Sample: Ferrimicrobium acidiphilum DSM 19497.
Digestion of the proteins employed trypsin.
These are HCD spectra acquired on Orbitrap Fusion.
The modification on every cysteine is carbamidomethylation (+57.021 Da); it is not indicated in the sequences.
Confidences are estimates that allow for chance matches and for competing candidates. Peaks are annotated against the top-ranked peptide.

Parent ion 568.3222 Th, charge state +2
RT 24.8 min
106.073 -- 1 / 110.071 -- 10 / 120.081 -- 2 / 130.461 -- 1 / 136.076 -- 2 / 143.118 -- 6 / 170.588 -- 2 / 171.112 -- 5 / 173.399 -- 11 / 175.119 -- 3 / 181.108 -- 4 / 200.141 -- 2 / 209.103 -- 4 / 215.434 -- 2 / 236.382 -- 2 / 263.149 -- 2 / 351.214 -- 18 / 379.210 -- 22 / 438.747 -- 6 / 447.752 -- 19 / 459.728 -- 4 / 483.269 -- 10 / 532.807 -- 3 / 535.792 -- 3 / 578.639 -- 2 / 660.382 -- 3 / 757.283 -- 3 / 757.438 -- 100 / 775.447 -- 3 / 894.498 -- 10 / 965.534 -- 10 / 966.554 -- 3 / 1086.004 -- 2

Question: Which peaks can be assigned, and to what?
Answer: 175.12 (y1) | 660.38 (y5) | 757.44 (y6) | 894.50 (y7) | 447.75 (y7^2+) | 965.53 (y8) | 483.27 (y8^2+) | 532.81 (y9^2+) | 171.11 (b2) | 379.21 (b4) | 775.45 (b8) | 438.75 (y7-H2O^2+) | 143.12 (a2) | 351.21 (a4) | 181.11 (int(AH-CO)) | 209.10 (int(AH)) | 110.07 (imm. H)

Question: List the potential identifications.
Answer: AVAHPSIVWR, 99%